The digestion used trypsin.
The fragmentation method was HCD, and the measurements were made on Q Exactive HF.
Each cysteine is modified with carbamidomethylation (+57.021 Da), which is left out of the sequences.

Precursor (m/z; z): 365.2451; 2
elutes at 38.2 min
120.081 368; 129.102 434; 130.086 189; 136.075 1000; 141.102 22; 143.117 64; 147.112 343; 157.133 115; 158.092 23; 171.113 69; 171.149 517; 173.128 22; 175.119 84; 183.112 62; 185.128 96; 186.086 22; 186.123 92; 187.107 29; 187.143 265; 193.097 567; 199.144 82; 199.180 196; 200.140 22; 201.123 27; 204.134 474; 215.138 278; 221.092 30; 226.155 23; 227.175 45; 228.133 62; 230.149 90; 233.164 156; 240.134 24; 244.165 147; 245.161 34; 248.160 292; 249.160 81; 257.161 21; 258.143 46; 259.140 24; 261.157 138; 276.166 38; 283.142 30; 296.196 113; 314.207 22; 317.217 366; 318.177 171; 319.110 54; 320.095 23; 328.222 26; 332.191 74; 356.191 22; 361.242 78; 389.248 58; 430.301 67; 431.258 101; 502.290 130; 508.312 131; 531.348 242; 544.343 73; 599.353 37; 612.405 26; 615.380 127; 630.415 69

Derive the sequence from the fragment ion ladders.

Precursor record: m/z 365.2451 | charge 2+ | neutral mass 728.476 Da.

y ladder (C-terminus first), start = water + proton (19.018):
y1 147.112: +128.094 = K
y2 204.134: +57.022 = G
y3 317.217: +113.083 = L/I
y4 430.301: +113.084 = L/I
y5 531.348: +101.047 = T
y6 630.415: +99.067 = V
Last y ion to whole peptide (MH+): 99.07 = V

With a calculated mass of 728.480 Da, VVTLLGK is the matched peptide. The mass differences alone cannot distinguish L from I.

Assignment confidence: 99%
Assigned peaks:
- y(1)-H2O, 129.102
- y(1)-NH3, 130.086
- y(1), 147.112
- a(2), 171.149
- y(2)-H2O, 186.123
- y(2)-NH3, 187.107
- b(2), 199.144
- y(2), 204.134
- VTL-H2O internal, 296.196
- VTL internal, 314.207
- y(3), 317.217
- TLL internal, 328.222
- y(4), 430.301
- y(5), 531.348
- y(6)-H2O, 612.405
- y(6), 630.415